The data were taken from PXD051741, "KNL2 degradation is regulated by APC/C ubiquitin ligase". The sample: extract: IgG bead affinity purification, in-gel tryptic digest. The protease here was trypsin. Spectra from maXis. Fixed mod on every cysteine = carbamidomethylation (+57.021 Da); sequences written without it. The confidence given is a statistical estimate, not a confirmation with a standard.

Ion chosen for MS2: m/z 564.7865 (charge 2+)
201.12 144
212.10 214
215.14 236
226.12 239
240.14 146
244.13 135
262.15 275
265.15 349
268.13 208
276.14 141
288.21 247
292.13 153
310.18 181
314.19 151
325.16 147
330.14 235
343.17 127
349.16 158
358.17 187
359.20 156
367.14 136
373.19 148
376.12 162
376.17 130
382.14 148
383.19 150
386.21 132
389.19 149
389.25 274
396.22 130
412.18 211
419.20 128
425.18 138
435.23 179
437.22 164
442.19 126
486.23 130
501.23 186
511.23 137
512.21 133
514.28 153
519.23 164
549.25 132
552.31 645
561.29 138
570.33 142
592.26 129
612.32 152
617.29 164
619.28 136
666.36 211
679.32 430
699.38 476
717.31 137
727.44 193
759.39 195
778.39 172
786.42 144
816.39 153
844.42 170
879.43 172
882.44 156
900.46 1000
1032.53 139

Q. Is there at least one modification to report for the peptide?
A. None to report.

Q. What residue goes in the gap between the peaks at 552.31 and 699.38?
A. Subtraction gives 147.07, which matches the residue mass of phenylalanine (F) (147.07).

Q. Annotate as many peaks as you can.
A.
288.21  y2
389.25  y3
552.31  y4
699.38  y5
786.42  y6
900.46  y8
882.44  y8-H2O
268.13  b3-H2O
412.18  b5-H2O
201.12  a2
292.13  GSF internal

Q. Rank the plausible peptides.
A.
1. EVGGSFYTIR | very high

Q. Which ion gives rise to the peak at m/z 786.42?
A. m/z 786.42 is labelled y6, which refers to the last 6 residues (SFYTIR), charge 1+.

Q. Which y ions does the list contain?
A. y2, y3, y4, y5, y6 and y8.

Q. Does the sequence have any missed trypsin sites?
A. Count: 0.